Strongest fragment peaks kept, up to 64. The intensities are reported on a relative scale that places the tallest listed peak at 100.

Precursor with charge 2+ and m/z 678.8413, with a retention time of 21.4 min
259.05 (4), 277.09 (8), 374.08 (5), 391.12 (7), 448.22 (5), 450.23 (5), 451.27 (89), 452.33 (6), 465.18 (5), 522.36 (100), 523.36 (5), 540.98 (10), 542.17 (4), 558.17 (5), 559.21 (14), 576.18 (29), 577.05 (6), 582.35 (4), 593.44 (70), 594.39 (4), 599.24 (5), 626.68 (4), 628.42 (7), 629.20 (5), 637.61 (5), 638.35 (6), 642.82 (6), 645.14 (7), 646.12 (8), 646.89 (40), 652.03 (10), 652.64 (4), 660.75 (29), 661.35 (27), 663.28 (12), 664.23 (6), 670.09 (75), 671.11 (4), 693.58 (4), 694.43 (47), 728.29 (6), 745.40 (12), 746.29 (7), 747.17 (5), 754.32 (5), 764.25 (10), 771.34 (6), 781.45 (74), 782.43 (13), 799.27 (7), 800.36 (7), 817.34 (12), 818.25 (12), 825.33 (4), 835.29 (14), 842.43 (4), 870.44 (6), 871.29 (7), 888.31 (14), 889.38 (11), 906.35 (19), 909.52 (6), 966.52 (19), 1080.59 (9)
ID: M[+15.9949]ENGQSTAAK[+304.2071]
Confidence: very strong
Runners-up: none in contention
PTMs: oxidation on M1 and a TMTpro tag on K10
Molecular formula: C48[13C]7H94N14[15N]2O21S
Error: +0.4 ppm
Share of listed intensity explained: 73%
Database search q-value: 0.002
Source protein: Poly(U)-binding-splicing factor PUF60 (PUF60, Q9UHX1)
Location: 44-53
Ion assignments: y1 at 451.27 | y2 at 522.36 | y3 at 593.44 | y4 at 694.43 | y5 at 781.45 | y6 at 909.52 | y7 at 966.52 | y8 at 1080.59 | y8^2+ at 540.98 | b2 at 277.09 | b3 at 391.12 | b4 at 448.22 | b5 at 576.18 | b6 at 663.28 | b7 at 764.25 | b8 at 835.29 | b9 at 906.35 | b2-18 at 259.05 | b3-17 at 374.08 | b5-18 at 558.17 | b5-17 at 559.21 | b6-18 at 645.14 | b6-17 at 646.12 | b8-18 at 817.34 | b8-17 at 818.25 | b9-18 at 888.31 | parent-18^2+ at 670.09 | y1 13C at 452.33 | y2 13C at 523.36 | b5 13C at 577.05 | y3 13C at 594.39 | b6 13C at 664.23 | y5 13C at 782.43

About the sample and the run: Sample source (organism): Homo sapiens. Experimental condition: strain: HEK293; material: streptavidin pulldown of cell lysate; extract: biotinylated proteins (BASU proximity labelling, streptavidin enrichment); mixed conditions: ZIKV sfRNA-BoxB or control RNA motif, Zika virus or mock infection. The enzyme used for digestion was trypsin. The measurements used Q Exactive HF as the mass spectrometer and CID for fragmentation. Fragment masses are of low resolution, good to about 0.5 m/z.